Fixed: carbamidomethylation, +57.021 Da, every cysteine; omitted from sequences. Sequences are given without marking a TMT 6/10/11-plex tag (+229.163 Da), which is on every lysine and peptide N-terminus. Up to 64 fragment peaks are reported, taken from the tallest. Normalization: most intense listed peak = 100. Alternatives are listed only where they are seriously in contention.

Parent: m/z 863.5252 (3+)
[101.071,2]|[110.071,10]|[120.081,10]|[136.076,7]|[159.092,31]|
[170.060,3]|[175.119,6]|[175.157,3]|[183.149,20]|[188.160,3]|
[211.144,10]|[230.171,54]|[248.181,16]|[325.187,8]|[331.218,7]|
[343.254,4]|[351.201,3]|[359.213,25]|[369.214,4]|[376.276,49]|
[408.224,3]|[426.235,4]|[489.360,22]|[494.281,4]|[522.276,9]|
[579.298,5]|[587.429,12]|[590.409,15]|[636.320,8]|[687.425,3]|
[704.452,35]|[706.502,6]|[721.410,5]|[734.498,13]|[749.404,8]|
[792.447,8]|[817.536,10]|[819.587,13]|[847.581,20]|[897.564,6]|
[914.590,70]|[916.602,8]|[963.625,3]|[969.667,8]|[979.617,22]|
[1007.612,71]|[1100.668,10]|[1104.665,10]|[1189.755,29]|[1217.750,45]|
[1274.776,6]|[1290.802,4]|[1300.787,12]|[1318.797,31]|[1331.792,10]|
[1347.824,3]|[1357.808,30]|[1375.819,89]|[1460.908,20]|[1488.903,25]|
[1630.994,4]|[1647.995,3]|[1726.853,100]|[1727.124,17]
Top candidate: KFICPLTGLWPINTLK
Certainty: 99%
Monoisotopic mass: 2587.5533 Da | Precursor error: +0.2 ppm | Intensity explained: 73% | Bond coverage: 15 of 15 | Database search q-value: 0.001 | Protein: Beta-2-glycoprotein 1 (APOH, P02749) | Position in protein: 63-78 | Protein's organism: Homo sapiens | Precursor neutral mass: 2587.554 Da
Fragment ions:
imm(F)	120.081
imm(W)	159.092
int. PL-CO	183.149
int. PL	211.144
cleaved tag	230.171
int. PIN	325.187
int. PLTG	369.214
y1	376.276
int. PINT	426.235
y2	489.360
b1	587.429
y3	590.409
y4-NH3	687.425
y4	704.452
a2	706.502
b2	734.498
y5	817.536
a3	819.587
b3	847.581
y6-NH3	897.564
y6	914.590
a4	979.617
b4	1007.612
y7	1100.668
b5	1104.665
a6	1189.755
b6	1217.750
a7	1290.802
b7-H2O	1300.787
b7	1318.797
a8	1347.824
b8-H2O	1357.808
b8	1375.819
a9	1460.908
b9	1488.903

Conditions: In terms of species, the sample is from Homo sapiens. Sample conditions: material: esophageal biopsy; multiplexed: Barrett's esophagus, paired adjacent normal and non-Barrett's control biopsies. The enzyme used for digestion was trypsin. Acquired on Q Exactive HF-X. Fragment peaks have been charge-reduced to 1+ wherever their charge could be determined.